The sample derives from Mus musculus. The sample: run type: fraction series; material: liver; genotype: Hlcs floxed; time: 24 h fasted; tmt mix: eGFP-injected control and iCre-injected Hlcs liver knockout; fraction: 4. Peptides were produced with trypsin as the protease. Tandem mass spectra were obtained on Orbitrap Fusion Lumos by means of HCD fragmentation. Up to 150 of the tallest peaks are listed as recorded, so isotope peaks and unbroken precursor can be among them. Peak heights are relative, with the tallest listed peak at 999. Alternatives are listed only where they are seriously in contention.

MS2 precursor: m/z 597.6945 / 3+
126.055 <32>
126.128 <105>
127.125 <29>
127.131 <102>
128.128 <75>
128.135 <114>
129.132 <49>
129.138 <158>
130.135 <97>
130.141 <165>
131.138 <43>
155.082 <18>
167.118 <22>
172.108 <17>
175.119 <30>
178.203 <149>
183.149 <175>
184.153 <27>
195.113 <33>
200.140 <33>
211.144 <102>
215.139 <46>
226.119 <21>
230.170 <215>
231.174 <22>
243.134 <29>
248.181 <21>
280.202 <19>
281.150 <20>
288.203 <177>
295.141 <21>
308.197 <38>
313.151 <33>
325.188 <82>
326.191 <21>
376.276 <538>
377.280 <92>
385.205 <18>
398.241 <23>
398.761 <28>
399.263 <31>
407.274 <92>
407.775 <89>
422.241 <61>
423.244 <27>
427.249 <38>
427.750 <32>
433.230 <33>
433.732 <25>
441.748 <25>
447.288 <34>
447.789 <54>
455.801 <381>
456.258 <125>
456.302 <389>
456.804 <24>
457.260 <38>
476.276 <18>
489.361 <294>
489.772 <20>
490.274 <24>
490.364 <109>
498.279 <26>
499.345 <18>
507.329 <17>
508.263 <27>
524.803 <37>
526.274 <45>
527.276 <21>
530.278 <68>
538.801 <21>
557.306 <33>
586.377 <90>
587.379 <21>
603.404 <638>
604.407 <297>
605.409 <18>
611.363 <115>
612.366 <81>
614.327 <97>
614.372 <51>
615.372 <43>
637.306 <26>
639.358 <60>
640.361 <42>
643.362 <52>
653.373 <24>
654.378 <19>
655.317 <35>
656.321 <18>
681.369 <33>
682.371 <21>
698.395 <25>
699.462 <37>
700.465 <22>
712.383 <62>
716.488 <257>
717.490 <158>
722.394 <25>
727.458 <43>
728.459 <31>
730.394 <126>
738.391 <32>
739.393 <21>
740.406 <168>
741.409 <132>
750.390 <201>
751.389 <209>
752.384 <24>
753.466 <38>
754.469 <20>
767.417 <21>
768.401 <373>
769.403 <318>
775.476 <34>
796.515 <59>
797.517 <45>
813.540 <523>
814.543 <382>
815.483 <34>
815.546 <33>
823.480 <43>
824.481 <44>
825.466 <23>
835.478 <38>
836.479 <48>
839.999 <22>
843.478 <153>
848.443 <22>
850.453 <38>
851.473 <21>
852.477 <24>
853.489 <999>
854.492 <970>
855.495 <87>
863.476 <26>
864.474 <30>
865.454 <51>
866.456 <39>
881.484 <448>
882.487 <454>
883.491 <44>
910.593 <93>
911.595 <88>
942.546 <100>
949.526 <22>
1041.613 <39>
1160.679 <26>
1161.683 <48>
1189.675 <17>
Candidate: IEGRPGASLPPLNLK[+229.1629], very strong
Elemental formula: C78[13C]4H140N21[15N]O22
Explained intensity: 77%
Backbone bonds with an ion: 10 of 14
Measured neutral mass: 1790.062 Da
Assigned peaks: [(126.128, "reporter"), (127.125, "reporter"), (127.131, "reporter"), (128.128, "reporter"), (128.135, "reporter"), (129.132, "reporter"), (129.138, "reporter"), (130.135, "reporter"), (130.141, "reporter"), (131.138, "reporter"), (155.082, "int(PG)"), (167.118, "int(PP-CO)"), (183.149, "int(LP-CO)"), (184.153, "int(LP-CO) 13C"), (195.113, "int(PP)"), (211.144, "int(LP)"), (215.139, "a2+"), (226.119, "int(PGA)"), (230.170, "tag ion"), (231.174, "tag ion 13C"), (243.134, "b2+"), (308.197, "int(LPP)"), (313.151, "int(PGAS)"), (325.188, "int(PLN)"), (326.191, "int(PLN) 13C"), (376.276, "y1+"), (377.280, "y1+ 13C"), (398.761, "y5-NH3++"), (407.274, "y5++"), (407.775, "y5++ 13C"), (422.241, "int(PPLN)"), (423.244, "int(PPLN) 13C"), (447.288, "y6-NH3++"), (455.801, "y6++"), (456.258, "b4+"), (456.302, "y6++ 13C"), (456.804, "y6++ 13C2"), (457.260, "b4+ 13C"), (489.361, "y2+"), (489.772, "b10++"), (490.274, "b10++ 13C"), (490.364, "y2+ 13C"), (586.377, "y3-NH3+"), (587.379, "y3-NH3+ 13C"), (603.404, "y3+"), (604.407, "y3+ 13C"), (605.409, "y3+ 13C2"), (653.373, "a7+"), (654.378, "a7+ 13C"), (681.369, "b7+"), (682.371, "b7+ 13C"), (699.462, "y4-NH3+"), (700.465, "y4-NH3+ 13C"), (716.488, "y4+"), (717.490, "y4+ 13C"), (740.406, "a8+"), (741.409, "a8+ 13C"), (750.390, "b8-H2O+"), (768.401, "b8+"), (769.403, "b8+ 13C"), (796.515, "y5-NH3+"), (797.517, "y5-NH3+ 13C"), (813.540, "y5+"), (814.543, "y5+ 13C"), (815.546, "y5+ 13C2"), (853.489, "a9+"), (854.492, "a9+ 13C"), (855.495, "a9+ 13C2"), (863.476, "b9-H2O+"), (881.484, "b9+"), (882.487, "b9+ 13C"), (883.491, "b9+ 13C2"), (910.593, "y6+"), (911.595, "y6+ 13C")]